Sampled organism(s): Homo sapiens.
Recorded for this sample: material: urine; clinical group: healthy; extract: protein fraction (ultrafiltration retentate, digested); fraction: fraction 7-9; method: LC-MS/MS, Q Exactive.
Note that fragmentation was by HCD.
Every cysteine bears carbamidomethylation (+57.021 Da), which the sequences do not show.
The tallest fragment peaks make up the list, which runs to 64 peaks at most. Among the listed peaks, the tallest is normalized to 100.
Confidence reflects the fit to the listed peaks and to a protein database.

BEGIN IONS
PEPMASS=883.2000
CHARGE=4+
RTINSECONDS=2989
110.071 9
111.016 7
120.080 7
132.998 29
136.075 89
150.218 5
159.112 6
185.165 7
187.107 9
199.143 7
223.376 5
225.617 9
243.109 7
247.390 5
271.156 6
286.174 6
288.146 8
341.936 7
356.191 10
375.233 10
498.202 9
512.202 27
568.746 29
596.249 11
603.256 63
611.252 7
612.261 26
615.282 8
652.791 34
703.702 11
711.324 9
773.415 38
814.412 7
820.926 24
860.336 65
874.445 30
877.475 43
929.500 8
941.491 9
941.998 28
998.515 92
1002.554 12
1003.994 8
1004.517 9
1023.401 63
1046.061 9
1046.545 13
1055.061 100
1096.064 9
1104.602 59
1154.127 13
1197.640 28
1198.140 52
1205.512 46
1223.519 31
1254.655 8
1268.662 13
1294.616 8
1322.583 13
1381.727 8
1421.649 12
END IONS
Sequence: RMPCAEDYLSVVLNQLCVLHEKTPVSDRVT (99%)
PTMs: only the fixed ones
Elemental formula: C151H249N43O48S3
Theoretical neutral mass: 3528.7527 Da
Share of listed intensity explained: 83%
Backbone bonds with an ion: 16 of 29
Taxon: Homo sapiens
Observed mass: 3528.771 Da
Annotated peaks:
* 375.23 = y_3
* 773.42 = y_7
* 1002.55 = y_9
* 1268.66 = y_11
* 1381.73 = y_12
* 820.93 = y_14(2+)
* 877.48 = y_15(2+)
* 941.49 = y_16(2+)
* 998.52 = y_17(2+)
* 1055.06 = y_18(2+)
* 703.70 = y_18(3+)
* 1104.60 = y_19(2+)
* 1154.13 = y_20(2+)
* 1197.64 = y_21(2+)
* 288.15 = b_2
* 860.34 = b_7
* 1023.40 = b_8
* 512.20 = b_8(2+)
* 568.75 = b_9(2+)
* 1223.52 = b_10
* 612.26 = b_10(2+)
* 1322.58 = b_11
* 1421.65 = b_12
* 711.32 = b_12(2+)
* 1046.06 = y_18-H2O(2+)
* 1046.55 = y_18-NH3(2+)
* 1096.06 = y_19-NH3(2+)
* 1205.51 = b_10-H2O
* 603.26 = b_10-H2O(2+)
* 652.79 = b_11-H2O(2+)
* 159.11 = SV-CO internal
* 187.11 = SV internal
* 199.14 = VV internal
* 243.11 = NQ internal
* 286.17 = SVV internal
* 356.19 = LNQ internal
* 110.07 = imm H
* 136.08 = imm Y
* 1198.14 = y_21(2+) M+1